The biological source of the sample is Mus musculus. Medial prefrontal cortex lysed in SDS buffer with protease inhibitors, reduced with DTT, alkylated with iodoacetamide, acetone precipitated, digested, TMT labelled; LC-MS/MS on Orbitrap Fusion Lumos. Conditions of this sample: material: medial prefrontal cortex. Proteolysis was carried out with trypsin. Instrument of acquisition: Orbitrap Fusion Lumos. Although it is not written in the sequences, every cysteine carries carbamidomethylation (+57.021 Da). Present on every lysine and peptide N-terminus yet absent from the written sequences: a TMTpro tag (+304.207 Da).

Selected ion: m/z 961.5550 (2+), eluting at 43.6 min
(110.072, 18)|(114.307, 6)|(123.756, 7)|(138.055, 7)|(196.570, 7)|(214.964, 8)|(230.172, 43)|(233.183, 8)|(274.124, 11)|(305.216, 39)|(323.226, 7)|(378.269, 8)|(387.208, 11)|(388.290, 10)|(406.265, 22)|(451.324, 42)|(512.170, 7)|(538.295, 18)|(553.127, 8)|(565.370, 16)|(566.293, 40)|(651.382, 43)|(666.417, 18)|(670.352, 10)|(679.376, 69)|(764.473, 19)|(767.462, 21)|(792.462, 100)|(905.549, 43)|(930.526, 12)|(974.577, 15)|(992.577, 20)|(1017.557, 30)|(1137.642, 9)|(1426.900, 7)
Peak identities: {"451.324": "y1", "565.370": "y2", "666.417": "y3", "767.462": "y4", "930.526": "y5", "1017.557": "y6", "406.265": "b1", "566.293": "b2", "679.376": "b3", "792.462": "b4", "905.549": "b5", "992.577": "b6", "974.577": "b6-H2O", "1137.642": "b7-H2O", "378.269": "a1", "538.295": "a2", "651.382": "a3", "764.473": "a4", "274.124": "internal-CL", "387.208": "internal-CLL", "305.216": "cleaved tag"}
Best match: TCLLISYTTNK
Estimated probability: 99%
Modified residues: only the fixed ones; Monoisotopic mass: 1921.0840 Da; Explained intensity: 80%; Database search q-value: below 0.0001; Source protein: Cell division control protein 42 homolog (Cdc42, P60766); Position in protein: 17-27; Observed mass: 1921.095 Da